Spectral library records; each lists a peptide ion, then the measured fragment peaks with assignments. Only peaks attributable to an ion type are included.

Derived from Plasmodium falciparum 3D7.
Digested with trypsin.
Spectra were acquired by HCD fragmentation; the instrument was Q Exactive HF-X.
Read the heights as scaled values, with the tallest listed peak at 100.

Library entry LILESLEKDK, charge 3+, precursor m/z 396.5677
* MZ=84.045|INT=4.4 <imm(E-H2O)>
* MZ=84.082|INT=9.2 <imm(K-NH3)>
* MZ=86.097|INT=100.0 <imm(L/I)>
* MZ=129.102|INT=16.2 <y_1-H2O>
* MZ=199.181|INT=33.3 <a_2>
* MZ=215.140|INT=16.7 <internal-LE-CO>
* MZ=227.176|INT=6.1 <b_2>
* MZ=243.135|INT=9.9 <internal-LE>
* MZ=415.721|INT=2.3 <y_7-H2O++>
* MZ=481.267|INT=3.1 <y_8++>
* MZ=501.267|INT=2.9 <y_4-H2O>
* MZ=519.275|INT=3.6 <y_4>
* MZ=632.363|INT=2.1 <y_5>
* MZ=719.393|INT=16.9 <y_6>
* MZ=830.427|INT=2.9 <y_7-H2O>
* MZ=848.434|INT=10.2 <y_7>
* MZ=961.513|INT=2.2 <y_8>
Estimated probability: 99%

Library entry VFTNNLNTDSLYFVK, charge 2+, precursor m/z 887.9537
* MZ=129.103|INT=100.0 <y_1-H2O>
* MZ=130.087|INT=38.5 <y_1-NH3>
* MZ=136.076|INT=69.4 <imm(Y)>
* MZ=147.113|INT=62.5 <y_1>
* MZ=201.123|INT=24.5 <internal-SL>
* MZ=216.098|INT=28.3 <internal-TN>
* MZ=219.149|INT=67.3 <a_2>
* MZ=221.129|INT=56.6 <internal-FT-CO>
* MZ=247.144|INT=50.2 <b_2>
* MZ=249.124|INT=30.9 <internal-FT>
* MZ=330.142|INT=18.0 <internal-TNN>
* MZ=393.251|INT=46.5 <y_3>
* MZ=556.314|INT=39.1 <y_4>
* MZ=559.251|INT=19.3 <b_5-NH3>
* MZ=756.432|INT=15.7 <y_6>
* MZ=871.447|INT=22.9 <y_7>
* MZ=972.498|INT=28.7 <y_8>
* MZ=1069.524|INT=14.4 <y_9-NH3>
* MZ=1086.552|INT=76.9 <y_9>
* MZ=1199.637|INT=33.6 <y_10>
* MZ=1528.770|INT=13.1 <y_13>
Estimated probability: 99%

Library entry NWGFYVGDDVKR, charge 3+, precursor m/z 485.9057
* MZ=120.081|INT=51.2 <imm(F)>
* MZ=136.076|INT=100.0 <imm(Y)>
* MZ=273.135|INT=41.7 <a_2>
* MZ=301.129|INT=6.3 <b_2>
* MZ=303.212|INT=6.3 <y_2>
* MZ=345.183|INT=12.1 <y_6++>
* MZ=368.160|INT=14.4 <internal-GFY>
* MZ=394.716|INT=8.6 <y_7++>
* MZ=517.308|INT=14.6 <y_4>
* MZ=549.786|INT=3.2 <y_9++>
* MZ=578.295|INT=5.0 <y_10++>
* MZ=632.334|INT=8.4 <y_5>
* MZ=689.359|INT=72.6 <y_6>
* MZ=788.426|INT=38.0 <y_7>
* MZ=951.484|INT=13.4 <y_8>
Estimated probability: 99%

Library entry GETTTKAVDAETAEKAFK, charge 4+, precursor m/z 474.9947
* MZ=147.114|INT=21.3 <y_1>
* MZ=159.077|INT=100.0 <a_2>
* MZ=175.109|INT=20.0 <internal-TT-CO>
* MZ=185.093|INT=13.4 <internal-TT-H2O>
* MZ=187.072|INT=57.4 <b_2>
* MZ=201.088|INT=8.2 <internal-AE>
* MZ=203.104|INT=15.0 <internal-TT>
* MZ=230.150|INT=11.6 <internal-TK>
* MZ=294.182|INT=13.0 <y_2>
* MZ=302.137|INT=5.2 <internal-AET>
* MZ=316.115|INT=5.6 <internal-DAE>
* MZ=329.182|INT=5.7 <internal-AEK>
* MZ=365.218|INT=18.0 <y_3>
* MZ=397.726|INT=11.6 <y_7++>
* MZ=493.317|INT=15.2 <y_4>
* MZ=497.765|INT=7.5 <y_9++>
* MZ=555.278|INT=8.8 <y_10++>
* MZ=622.354|INT=23.7 <y_5>
* MZ=671.340|INT=7.3 <b_7-H2O>
* MZ=689.347|INT=9.6 <b_7>
* MZ=693.394|INT=27.2 <y_6>
* MZ=754.901|INT=4.9 <y_14++>
* MZ=788.417|INT=9.8 <b_8>
* MZ=794.442|INT=42.0 <y_7>
* MZ=905.481|INT=4.8 <y_8-H2O>
* MZ=923.479|INT=9.0 <y_8>
* MZ=994.511|INT=5.8 <y_9>
* MZ=1109.540|INT=9.6 <y_10>
Estimated probability: 99%